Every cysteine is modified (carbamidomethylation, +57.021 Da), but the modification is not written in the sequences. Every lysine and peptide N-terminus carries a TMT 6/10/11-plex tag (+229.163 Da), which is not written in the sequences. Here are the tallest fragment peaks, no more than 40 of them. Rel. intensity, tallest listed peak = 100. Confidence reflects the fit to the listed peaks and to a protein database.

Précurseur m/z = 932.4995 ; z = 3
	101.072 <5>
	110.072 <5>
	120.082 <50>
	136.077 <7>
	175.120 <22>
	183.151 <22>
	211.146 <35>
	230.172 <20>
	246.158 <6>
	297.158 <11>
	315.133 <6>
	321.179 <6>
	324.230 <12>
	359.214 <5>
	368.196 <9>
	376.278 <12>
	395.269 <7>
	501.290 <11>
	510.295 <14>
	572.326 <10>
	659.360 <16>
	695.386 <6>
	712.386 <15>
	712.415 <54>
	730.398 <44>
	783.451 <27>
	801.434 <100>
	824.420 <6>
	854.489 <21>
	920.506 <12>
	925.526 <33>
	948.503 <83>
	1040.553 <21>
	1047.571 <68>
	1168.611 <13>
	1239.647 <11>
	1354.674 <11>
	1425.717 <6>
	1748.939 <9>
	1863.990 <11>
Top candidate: EAAASAAFVPLIADAQDAAAPAQAVAR
Reliability: 0.99
Modified residues: only the fixed ones
Elemental formula: C120[13C]4H200N33[15N]O39
Share of listed intensity explained: 94%
Cleavages seen: 19 of 26
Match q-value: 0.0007
Protein: 6-phosphogluconolactonase (pgl, Q0JY27)
Organism: Cupriavidus necator
Measured neutral mass: 2794.477 Da
Peak labels:
b7 801.43
b8 948.50
b9 1047.57
y7 712.42
imm. F 120.08
b6 730.40
internal PL 211.15
y10 925.53
y8 783.45
internal PL-CO 183.15
y1 175.12
y9 854.49
y11 1040.55
tag ion 230.17
b5 659.36
b6-H2O 712.39
internal PLIAD 510.30
y12 1168.61
a8 920.51
internal PLI 324.23
y13 1239.65
b3 501.29
y14 1354.67
internal PAQ 297.16
b4 572.33
internal APAQ 368.20
y18 1748.94
internal PLIA 395.27
y15 1425.72
y2 246.16
y7-NH3 695.39
internal DAQ 315.13
b1 359.21
imm. Q 101.07

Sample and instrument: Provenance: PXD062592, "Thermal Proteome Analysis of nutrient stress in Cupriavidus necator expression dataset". The biological material was derived from Cupriavidus necator H16. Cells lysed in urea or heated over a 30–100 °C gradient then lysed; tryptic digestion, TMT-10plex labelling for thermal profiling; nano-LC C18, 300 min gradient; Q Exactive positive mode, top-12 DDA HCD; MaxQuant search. Sample conditions: strain: H16; material: cells. Proteins were cut into peptides with trypsin. The peptides were measured on Q Exactive. The peak lists were processed by MaxQuant, which moves fragments of known charge to their 1+ m/z.